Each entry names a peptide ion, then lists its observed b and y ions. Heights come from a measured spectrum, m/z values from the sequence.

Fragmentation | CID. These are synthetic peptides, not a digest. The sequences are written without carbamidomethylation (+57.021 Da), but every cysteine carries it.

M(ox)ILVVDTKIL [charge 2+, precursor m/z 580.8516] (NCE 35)
1029.601  171 [b9]
1013.661  3 [y9]
916.517  544 [b8]
900.576  297 [y8]
788.422  170 [b7]
787.492  324 [y7]
688.424  418 [y6]
687.375  87 [b6]
589.356  109 [y5]
572.348  252 [b5]
515.304  1000 [b9(2+)]
474.329  156 [y4]
473.279  258 [b4]
458.762  311 [b8(2+)]
394.250  2 [y7(2+)]
374.211  367 [b3]
373.281  46 [y3]
344.716  2 [y6(2+)]
295.181  2 [y5(2+)]
261.127  159 [b2]
245.186  96 [y2]

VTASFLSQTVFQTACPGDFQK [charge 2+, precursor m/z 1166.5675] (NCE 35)
1973.943  6 [y17]
1910.895  53 [b18]
1826.874  26 [y16]
1795.868  31 [b17]
1738.847  6 [b16]
1713.790  163 [y15]
1641.794  402 [b15]
1626.758  69 [y14]
1498.699  165 [y13]
1481.763  205 [b14]
1410.726  100 [b13]
1397.652  172 [y12]
1309.679  120 [b12]
1298.583  593 [y11]
1181.620  30 [b11]
1151.515  175 [y10]
1117.033  57 [y20(2+)]
1066.510  28 [y19(2+)]
1034.552  107 [b10]
1030.991  22 [y18(2+)]
1023.456  437 [y9]
987.475  29 [y17(2+)]
935.483  57 [b9]
922.409  259 [y8]
857.399  11 [y15(2+)]
851.372  572 [y7]
834.436  144 [b8]
813.883  16 [y14(2+)]
749.853  5 [y13(2+)]
706.377  23 [b7]
699.330  7 [y12(2+)]
691.341  1000 [y6]
649.795  2 [y11(2+)]
619.345  25 [b6]
594.288  28 [y5]
576.261  9 [y10(2+)]
537.267  42 [y4]
506.261  10 [b5]
422.240  52 [y3]
359.193  5 [b4]

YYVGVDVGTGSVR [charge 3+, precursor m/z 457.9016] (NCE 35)
954.457  1 [b9]
853.409  38 [b8]
796.388  84 [b7]
790.405  1 [y8]
697.319  253 [b6]
675.378  8 [y7]
582.292  164 [b5]
576.310  190 [y6]
523.285  260 [y11(2+)]
519.289  114 [y5]
483.224  40 [b4]
473.751  33 [y10(2+)]
426.202  392 [b3]
418.241  196 [y4]
395.706  86 [y8(2+)]
361.219  21 [y3]
338.193  41 [y7(2+)]
327.134  1000 [b2]
288.659  98 [y6(2+)]
274.187  15 [y2]
260.148  34 [y5(2+)]
181.113  6 [y3(2+)]
175.119  48 [y1]

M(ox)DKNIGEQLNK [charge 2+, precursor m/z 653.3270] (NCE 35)
1159.541  186 [b10]
1158.611  35 [y10]
1045.498  213 [b9]
1043.584  117 [y9]
932.414  189 [b8]
915.489  769 [y8]
804.356  272 [b7]
801.446  421 [y7]
688.362  1000 [y6]
675.313  52 [b6]
631.341  158 [y5]
618.292  417 [b5]
580.274  125 [b10(2+)]
579.809  125 [y10(2+)]
523.253  312 [b9(2+)]
522.296  443 [y9(2+)]
505.208  162 [b4]
502.298  286 [y4]
466.711  138 [b8(2+)]
458.248  38 [y8(2+)]
402.681  8 [b7(2+)]
401.227  3 [y7(2+)]
391.165  105 [b3]
374.240  149 [y3]
338.160  18 [b6(2+)]
316.174  4 [y5(2+)]
263.070  67 [b2]
261.156  173 [y2]

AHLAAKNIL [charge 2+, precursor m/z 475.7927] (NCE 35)
879.541  1 [y8]
819.484  10 [b8]
742.482  140 [y7]
706.399  8 [b7]
629.398  346 [y6]
592.357  5 [b6]
558.361  1000 [y5]
487.324  855 [y4]
464.262  107 [b5]
440.274  7 [y8(2+)]
410.245  148 [b8(2+)]
393.224  607 [b4]
371.745  492 [y7(2+)]
359.229  438 [y3]
353.703  4 [b7(2+)]
322.187  153 [b3]
315.203  375 [y6(2+)]
296.682  2 [b6(2+)]
279.684  67 [y5(2+)]
245.186  3 [y2]
244.166  10 [y4(2+)]
209.103  90 [b2]
197.116  2 [b4(2+)]

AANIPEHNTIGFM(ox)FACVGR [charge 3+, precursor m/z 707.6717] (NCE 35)
1630.768  4 [b15]
1412.663  10 [b13]
1265.627  71 [b12]
1173.554  23 [y10]
1118.559  101 [b11]
1061.537  494 [b10]
1060.470  404 [y9]
1025.485  9 [y18(2+)]
1003.449  69 [y8]
989.967  30 [y17(2+)]
973.948  38 [b18(2+)]
948.453  124 [b9]
945.437  328 [b17(2+)]
932.945  73 [y16(2+)]
895.903  75 [b16(2+)]
876.403  1000 [y15(2+)]
856.380  301 [y7]
847.406  27 [b8]
815.888  372 [b15(2+)]
780.369  280 [b14(2+)]
763.356  54 [y13(2+)]
733.363  7 [b7]
709.345  3 [y6]
694.826  16 [y12(2+)]
637.805  13 [y11(2+)]
633.317  343 [b12(2+)]
596.304  8 [b6]
587.281  134 [y10(2+)]
562.277  453 [y5]
559.783  59 [b11(2+)]
531.272  422 [b10(2+)]
530.739  422 [y9(2+)]
502.228  182 [y8(2+)]
491.239  478 [y4]
474.730  69 [b9(2+)]
467.261  10 [b5]
428.694  178 [y7(2+)]
424.206  8 [b8(2+)]
370.208  146 [b4]
367.185  7 [b7(2+)]
355.176  15 [y6(2+)]
331.209  85 [y3]
257.124  114 [b3]
246.123  11 [y4(2+)]
232.140  116 [y2]

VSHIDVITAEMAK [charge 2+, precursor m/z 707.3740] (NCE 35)
1314.672  2 [y12]
1267.635  39 [b12]
1227.640  22 [y11]
1196.598  25 [b11]
1090.581  358 [y10]
1065.557  59 [b10]
977.497  728 [y9]
936.515  30 [b9]
865.478  36 [b8]
862.470  150 [y8]
764.430  126 [b7]
763.402  241 [y7]
657.840  189 [y12(2+)]
651.346  163 [b6]
650.318  147 [y6]
634.321  10 [b12(2+)]
614.324  1000 [y11(2+)]
598.803  6 [b11(2+)]
552.278  97 [b5]
549.270  57 [y5]
533.282  9 [b10(2+)]
489.252  1 [y9(2+)]
478.233  38 [y4]
468.761  6 [b9(2+)]
437.251  104 [b4]
433.243  4 [b8(2+)]
431.739  2 [y8(2+)]
382.719  1 [b7(2+)]
382.205  1 [y7(2+)]
349.190  34 [y3]
326.177  1 [b6(2+)]
324.167  161 [b3]
218.150  9 [y2]